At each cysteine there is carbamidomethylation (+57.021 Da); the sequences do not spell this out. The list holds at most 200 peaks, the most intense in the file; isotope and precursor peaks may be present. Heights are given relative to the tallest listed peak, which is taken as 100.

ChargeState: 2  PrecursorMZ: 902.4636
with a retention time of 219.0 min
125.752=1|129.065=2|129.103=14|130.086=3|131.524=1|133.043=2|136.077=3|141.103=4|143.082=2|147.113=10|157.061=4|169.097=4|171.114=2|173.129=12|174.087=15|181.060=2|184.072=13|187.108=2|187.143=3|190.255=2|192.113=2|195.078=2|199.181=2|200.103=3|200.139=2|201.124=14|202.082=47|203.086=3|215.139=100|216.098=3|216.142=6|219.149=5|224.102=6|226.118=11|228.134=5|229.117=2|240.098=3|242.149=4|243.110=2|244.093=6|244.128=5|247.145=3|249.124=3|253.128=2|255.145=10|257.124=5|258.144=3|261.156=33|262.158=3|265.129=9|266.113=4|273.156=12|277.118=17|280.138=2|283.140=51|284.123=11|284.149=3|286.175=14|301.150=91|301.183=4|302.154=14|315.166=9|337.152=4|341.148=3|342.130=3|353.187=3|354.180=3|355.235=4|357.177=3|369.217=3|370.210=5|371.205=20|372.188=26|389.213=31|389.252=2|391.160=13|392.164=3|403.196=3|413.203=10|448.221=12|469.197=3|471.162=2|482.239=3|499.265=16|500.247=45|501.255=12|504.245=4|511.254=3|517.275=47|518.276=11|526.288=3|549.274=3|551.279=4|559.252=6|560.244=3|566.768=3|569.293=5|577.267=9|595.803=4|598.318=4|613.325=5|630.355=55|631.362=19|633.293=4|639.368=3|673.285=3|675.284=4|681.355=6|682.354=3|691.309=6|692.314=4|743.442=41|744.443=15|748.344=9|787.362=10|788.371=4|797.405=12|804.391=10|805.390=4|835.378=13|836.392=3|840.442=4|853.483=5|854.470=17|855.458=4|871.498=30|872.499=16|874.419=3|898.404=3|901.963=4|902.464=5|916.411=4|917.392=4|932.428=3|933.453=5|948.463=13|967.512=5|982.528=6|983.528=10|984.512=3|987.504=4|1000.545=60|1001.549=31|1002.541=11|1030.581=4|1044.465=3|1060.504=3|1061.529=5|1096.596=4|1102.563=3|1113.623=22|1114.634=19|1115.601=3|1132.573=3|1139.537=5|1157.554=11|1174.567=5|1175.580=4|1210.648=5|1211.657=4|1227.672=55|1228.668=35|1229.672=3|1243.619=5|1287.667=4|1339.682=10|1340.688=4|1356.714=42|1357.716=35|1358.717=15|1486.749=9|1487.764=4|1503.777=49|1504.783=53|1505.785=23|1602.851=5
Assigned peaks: [(129.103, "y1-H2O"), (130.086, "y1-NH3"), (147.113, "y1"), (169.097, "int SV-H2O"), (174.087, "a2"), (184.072, "b2-H2O"), (187.108, "int SV"), (200.139, "int NL-CO"), (202.082, "b2"), (203.086, "b2 M+1"), (216.098, "int EN-CO"), (219.149, "int VF-CO"), (228.134, "int NL"), (242.149, "int QL"), (243.110, "int QN"), (244.093, "int EN"), (244.128, "y2-NH3"), (247.145, "int VF"), (249.124, "int FE-CO"), (257.124, "int QQ"), (261.156, "y2"), (262.158, "y2 M+1"), (273.156, "a3"), (277.118, "int FE"), (283.140, "b3-H2O"), (284.123, "b3-NH3"), (301.150, "b3"), (302.154, "b3 M+1"), (355.235, "int QLL"), (357.177, "int ENL"), (370.210, "int LQQ"), (371.205, "y3-H2O"), (372.188, "y3-NH3"), (389.213, "y3"), (391.160, "int FEN"), (392.164, "int FEN M+1"), (448.221, "b4"), (499.265, "y4-H2O"), (500.247, "y4-NH3"), (501.255, "y4-NH3 M+1"), (504.245, "int FENL"), (517.275, "y4"), (518.276, "y4 M+1"), (559.252, "b5-H2O"), (560.244, "b5-NH3"), (577.267, "b5"), (613.325, "y5-NH3"), (630.355, "y5"), (631.362, "y5 M+1"), (673.285, "b6-H2O"), (691.309, "b6"), (692.314, "b6 M+1"), (743.442, "y6"), (744.443, "y6 M+1"), (787.362, "b7-NH3"), (788.371, "b7-NH3 M+1"), (804.391, "b7"), (805.390, "b7 M+1"), (854.470, "y7-NH3"), (871.498, "y7"), (872.499, "y7 M+1"), (902.464, "p++"), (916.411, "b8-NH3"), (982.528, "y8-H2O"), (983.528, "y8-NH3"), (1000.545, "y8"), (1001.549, "y8 M+1"), (1044.465, "b9-NH3"), (1096.596, "y9-NH3"), (1113.623, "y9"), (1114.634, "y9 M+1"), (1157.554, "b10-NH3"), (1174.567, "b10"), (1175.580, "b10 M+1"), (1210.648, "y10-NH3"), (1211.657, "y10-NH3 M+1"), (1227.672, "y10"), (1228.668, "y10 M+1"), (1229.672, "y10 M+2"), (1287.667, "b11"), (1339.682, "y11-NH3"), (1340.688, "y11-NH3 M+1"), (1356.714, "y11"), (1357.716, "y11 M+1"), (1358.717, "y11 M+2"), (1486.749, "y12-NH3"), (1487.764, "y12-NH3 M+1"), (1503.777, "y12"), (1504.783, "y12 M+1"), (1505.785, "y12 M+2"), (1602.851, "y13")]
Putative peptide: NSVFENLEQLLQQNK
Confidence in the match: near certain, 99%
Lower-ranked matches: none close
Modifications: none
Chemical formula: C78H126N22O27
Calculated mass: 1802.9163 Da
Error: -2.0 ppm
Intensity explained: 75%
Source protein: Transcriptional regulator ATRX (ATRX, P46100)
Residues: 281-295
Organism: Homo sapiens
Neutral mass: 1802.913 Da
Residues the ladder does not order: N1-S2

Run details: The material is from Homo sapiens. Conditions of this sample: material: peripheral blood mononuclear cell nuclear extract; treatment: none (nuclear proteome); extract: nuclear extract, FASP digest; method: label-free, SAX fractionation; fraction: SAX pH 3. Fragmentation = HCD.